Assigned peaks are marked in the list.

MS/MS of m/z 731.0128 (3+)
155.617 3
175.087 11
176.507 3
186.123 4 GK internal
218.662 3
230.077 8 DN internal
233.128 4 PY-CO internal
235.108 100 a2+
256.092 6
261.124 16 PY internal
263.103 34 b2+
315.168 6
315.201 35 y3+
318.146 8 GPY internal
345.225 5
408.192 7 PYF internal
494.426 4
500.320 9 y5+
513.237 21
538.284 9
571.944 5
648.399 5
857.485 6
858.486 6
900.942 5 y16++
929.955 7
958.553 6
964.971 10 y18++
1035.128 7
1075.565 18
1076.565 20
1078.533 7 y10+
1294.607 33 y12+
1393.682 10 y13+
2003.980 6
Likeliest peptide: DFAGPYFVSEDNMAFGKPAK (highly likely)
PTMs: none | Mass error: +3.4 ppm | Intensity explained: 65% | Bond coverage: 7 of 19 | Neutral mass: 2190.017 Da | Residues whose order the peaks leave open: D1-F2, A3-G4, P5-F7, S9-E10, D11-F15, G16-K17, P18-K20

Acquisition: Taxon: Mus musculus. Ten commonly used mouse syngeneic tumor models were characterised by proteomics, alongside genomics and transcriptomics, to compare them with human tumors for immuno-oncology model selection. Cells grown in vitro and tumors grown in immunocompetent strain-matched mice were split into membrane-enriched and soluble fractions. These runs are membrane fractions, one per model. Sample conditions: strain: F9; tumor type: teratocarcinoma; extract: membrane-enriched fraction. Protease for the digest: trypsin. Tandem mass spectra were obtained on Q Exactive by means of HCD fragmentation.